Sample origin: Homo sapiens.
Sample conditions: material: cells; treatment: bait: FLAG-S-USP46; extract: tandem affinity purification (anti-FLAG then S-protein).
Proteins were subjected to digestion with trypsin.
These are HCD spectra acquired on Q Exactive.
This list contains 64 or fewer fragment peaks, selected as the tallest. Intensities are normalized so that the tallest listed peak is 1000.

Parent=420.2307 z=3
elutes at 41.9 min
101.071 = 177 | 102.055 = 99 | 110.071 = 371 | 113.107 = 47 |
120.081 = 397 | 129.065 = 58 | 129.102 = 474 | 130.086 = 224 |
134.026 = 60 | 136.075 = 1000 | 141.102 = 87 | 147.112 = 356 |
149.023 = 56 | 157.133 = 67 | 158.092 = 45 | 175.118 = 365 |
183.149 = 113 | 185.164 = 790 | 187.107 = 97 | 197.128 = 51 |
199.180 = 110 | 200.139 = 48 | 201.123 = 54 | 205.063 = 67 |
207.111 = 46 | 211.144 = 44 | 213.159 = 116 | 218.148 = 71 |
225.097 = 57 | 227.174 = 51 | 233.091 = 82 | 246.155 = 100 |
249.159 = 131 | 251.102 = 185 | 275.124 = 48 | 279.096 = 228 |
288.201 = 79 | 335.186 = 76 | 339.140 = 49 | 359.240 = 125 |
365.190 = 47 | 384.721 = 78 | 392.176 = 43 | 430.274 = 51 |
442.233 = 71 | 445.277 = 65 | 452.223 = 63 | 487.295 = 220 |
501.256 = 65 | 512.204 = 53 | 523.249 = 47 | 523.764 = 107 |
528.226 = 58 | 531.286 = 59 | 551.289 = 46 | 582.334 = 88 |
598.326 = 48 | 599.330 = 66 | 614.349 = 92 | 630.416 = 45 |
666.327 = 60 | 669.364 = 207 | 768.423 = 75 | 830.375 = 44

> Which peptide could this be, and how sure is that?
VIYDVSHNIAK, probability 99%

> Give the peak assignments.
147.112 y1
218.148 y2
445.277 y4
582.334 y5
669.364 y6
335.186 y6++
384.721 y7++
442.233 y8++
523.764 y9++
213.159 b2
129.102 y1-H2O
130.086 y1-NH3
200.139 y2-H2O
201.123 y2-NH3
185.164 a2
187.107 VS internal
225.097 SH internal
251.102 YD-CO internal
279.096 YD internal
339.140 SHN internal
365.190 HNI internal
452.223 SHNI internal
110.071 immonium H
136.075 immonium Y

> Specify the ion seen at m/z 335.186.
m/z 335.186: y6++, the last 6 residues (SHNIAK), charge 2+.

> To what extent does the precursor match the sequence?
Referenced to the computed m/z of 420.2312, the error is -1.2 ppm.

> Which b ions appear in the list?
b2.

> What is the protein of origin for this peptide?
RNA-splicing ligase RtcB homolog (RTCB, Q9Y3I0), residues 347 to 357.